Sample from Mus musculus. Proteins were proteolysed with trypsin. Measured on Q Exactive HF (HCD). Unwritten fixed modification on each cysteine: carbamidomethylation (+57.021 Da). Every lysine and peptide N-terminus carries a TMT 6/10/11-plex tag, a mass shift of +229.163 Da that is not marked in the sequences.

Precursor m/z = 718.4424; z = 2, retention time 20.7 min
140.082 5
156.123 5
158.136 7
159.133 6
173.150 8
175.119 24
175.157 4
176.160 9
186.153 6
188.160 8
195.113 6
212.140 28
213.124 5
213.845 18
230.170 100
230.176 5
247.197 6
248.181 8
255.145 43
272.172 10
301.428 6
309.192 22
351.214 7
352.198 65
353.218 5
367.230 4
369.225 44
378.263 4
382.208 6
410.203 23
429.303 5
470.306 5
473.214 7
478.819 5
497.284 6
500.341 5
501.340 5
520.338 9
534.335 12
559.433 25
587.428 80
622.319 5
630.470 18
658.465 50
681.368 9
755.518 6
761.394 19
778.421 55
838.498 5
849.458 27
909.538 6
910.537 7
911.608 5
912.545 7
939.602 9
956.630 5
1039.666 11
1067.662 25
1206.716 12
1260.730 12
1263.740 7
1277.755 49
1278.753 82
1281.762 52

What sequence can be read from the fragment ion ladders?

The 2+ precursor ion, m/z 718.4424, has neutral mass 1434.870 Da.

y series, read from the C-terminus, beginning at water plus a proton (19.018):
y1 175.119: +156.101 = R
y2 272.172: +97.053 = P
y3 369.225: +97.053 = P
y4 497.284: +128.059 = Q
y6 681.368: +184.084 = possibly P + S (order not shown)
y7 778.421: +97.053 = P
y8 849.458: +71.037 = A
From the final y ion to the full peptide (MH+): 586.42 = K(+229.16) with the terminal +229.16

b ladder (N-terminus first), start = proton (1.007):
b1 587.428: +586.421 = K(+229.16) with the terminal +229.16
b2 658.465: +71.037 = A
b3 755.518: +97.053 = P
b5 939.602: +184.084 = possibly P + S (order not shown)
b6 1067.662: +128.060 = Q
The whole peptide (MH+ - H2O) lies 350.20 above the last b ion, matching an open gap

Partial sequence: KAP(184.084 Da)QPPR.

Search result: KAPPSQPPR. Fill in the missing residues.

184.084: PS, 184.085 by calculation
Its calculated mass is 1434.871 Da, and the precursor gives 1434.870.

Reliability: 99%
Identified fragments: 175.119: y1, 195.113: internal-PP, 230.170: intact tag, 255.145: y2-NH3, 272.172: y2, 351.214: y3-H2O, 352.198: y3-NH3, 369.225: y3, 410.203: internal-PPSQ, 470.306: b5 2+, 497.284: y4, 534.335: b6 2+, 559.433: a1, 587.428: b1, 630.470: a2, 658.465: b2, 681.368: y6, 755.518: b3, 761.394: y7-NH3, 778.421: y7, 849.458: y8, 911.608: a5, 939.602: b5, 1039.666: a6, 1067.662: b6